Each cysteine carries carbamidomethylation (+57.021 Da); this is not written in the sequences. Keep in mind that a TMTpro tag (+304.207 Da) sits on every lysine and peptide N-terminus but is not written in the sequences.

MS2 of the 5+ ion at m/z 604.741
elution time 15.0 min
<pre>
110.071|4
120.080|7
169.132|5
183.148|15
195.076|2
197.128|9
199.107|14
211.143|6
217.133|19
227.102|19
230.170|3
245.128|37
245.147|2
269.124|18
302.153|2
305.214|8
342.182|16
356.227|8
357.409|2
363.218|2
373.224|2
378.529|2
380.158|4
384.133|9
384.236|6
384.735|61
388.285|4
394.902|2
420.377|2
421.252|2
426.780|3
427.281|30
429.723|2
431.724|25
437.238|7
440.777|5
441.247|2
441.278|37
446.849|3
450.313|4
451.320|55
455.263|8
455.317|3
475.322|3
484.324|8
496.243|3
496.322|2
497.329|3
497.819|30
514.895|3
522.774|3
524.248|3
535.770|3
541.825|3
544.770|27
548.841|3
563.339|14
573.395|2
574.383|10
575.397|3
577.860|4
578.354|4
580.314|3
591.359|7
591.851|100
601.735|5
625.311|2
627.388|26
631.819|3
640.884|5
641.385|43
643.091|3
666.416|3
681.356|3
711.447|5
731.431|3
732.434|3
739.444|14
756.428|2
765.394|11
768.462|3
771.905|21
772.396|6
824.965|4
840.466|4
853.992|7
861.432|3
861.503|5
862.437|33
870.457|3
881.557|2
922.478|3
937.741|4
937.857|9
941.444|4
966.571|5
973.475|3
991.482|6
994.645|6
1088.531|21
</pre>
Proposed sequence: AVVHGILMGVPVPFPIPEPD[Dehydrated]GCK [85%]; anything else [15%]
Molecular formula: C128[13C]14H225N29[15N]4O34S2; Explained intensity: 74%; Cleavages seen: 16 of 22; From protein: NPC intracellular cholesterol transporter 2 (NPC2, P61916); Protein positions: 72-94; Taxon: Homo sapiens; Neutral mass: 3018.669 Da; Order not fixed by the main ion series: A1-V2, P11-V12, P13-F14, P15-I16, D20-C22
Interpreted peaks: y1 at 451.320 | y4 at 765.394 | y5 at 862.437 | y5 2+ at 431.724 | y6 at 991.482 | y6 2+ at 496.243 | y7 at 1088.531 | y7 2+ at 544.770 | y11 2+ at 771.905 | b2 at 475.322 | b3 at 574.383 | b4 at 711.447 | b4 2+ at 356.227 | b5 at 768.462 | b5 2+ at 384.735 | b6 at 881.557 | b6 2+ at 441.278 | b7 at 994.645 | b7 2+ at 497.819 | b8 2+ at 563.339 | b9 2+ at 591.851 | b10 2+ at 641.385 | b12 2+ at 739.444 | b14 2+ at 861.503 | b16 2+ at 966.571 | y6-H2O at 973.475 | y7-H2O 2+ at 535.770 | y13-NH3 2+ at 861.432 | int. VP-CO at 169.132 | int. PI-CO at 183.148 | int. PD[Dehydrated] at 195.076 | int. VP at 197.128 | int. PE-CO at 199.107 | int. PI at 211.143 | int. PF-CO at 217.133 | int. PE at 227.102 | int. PF at 245.128 | int. LMG at 302.153 | int. PFP at 342.182 | int. HGIL at 421.252 | int. PIPE at 437.238 | int. PVPF at 441.247 | int. PFPI at 455.263 | int. PFPIPE at 681.356 | immonium H at 110.071 | immonium F at 120.080 | cleaved tag at 305.214

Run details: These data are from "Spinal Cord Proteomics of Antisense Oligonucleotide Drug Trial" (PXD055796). The sample analysed here came from Homo sapiens. Recorded for this sample: run type: fraction series; material: spinal cord tissue; extract: high-pH reversed-phase peptide fraction; fraction: 43. Protease: trypsin. Acquisition details: instrument Orbitrap Astral, fragmentation HCD.